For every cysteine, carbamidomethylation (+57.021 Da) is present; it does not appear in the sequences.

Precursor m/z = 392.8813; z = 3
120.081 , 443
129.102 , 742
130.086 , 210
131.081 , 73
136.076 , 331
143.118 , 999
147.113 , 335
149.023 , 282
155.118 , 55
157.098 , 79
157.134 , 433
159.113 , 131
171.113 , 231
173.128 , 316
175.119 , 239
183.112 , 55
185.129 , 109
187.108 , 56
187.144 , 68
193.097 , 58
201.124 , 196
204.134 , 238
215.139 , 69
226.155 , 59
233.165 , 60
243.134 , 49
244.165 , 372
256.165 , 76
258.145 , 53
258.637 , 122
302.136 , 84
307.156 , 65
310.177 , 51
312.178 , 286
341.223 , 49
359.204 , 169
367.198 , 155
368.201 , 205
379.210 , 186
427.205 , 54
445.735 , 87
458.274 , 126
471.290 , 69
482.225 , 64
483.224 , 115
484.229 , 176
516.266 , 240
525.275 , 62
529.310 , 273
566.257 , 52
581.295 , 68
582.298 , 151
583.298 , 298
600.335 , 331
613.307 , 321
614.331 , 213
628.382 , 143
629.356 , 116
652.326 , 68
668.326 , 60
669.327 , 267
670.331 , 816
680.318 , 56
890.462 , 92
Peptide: KSAGGFIHGFR
Conf.: 90%
Mods: none
Bond coverage: 5 of 10
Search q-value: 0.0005
Stretches of unproven order: K1-A3, G4-F6, G9-F10
Peak identities: 175.119 = y1; 379.210 = y3; 516.266 = y4; 258.637 = y4(2+); 629.356 = y5; 890.462 = y8; 445.735 = y8(2+); 120.081 = F immonium

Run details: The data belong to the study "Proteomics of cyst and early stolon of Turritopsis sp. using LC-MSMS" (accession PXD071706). Recorded for this sample: organism: Turritopsis sp; material: cyst; treatment: mechanical injury. The digesting enzyme was trypsin. Which instrument and fragmentation? LTQ Orbitrap and HCD.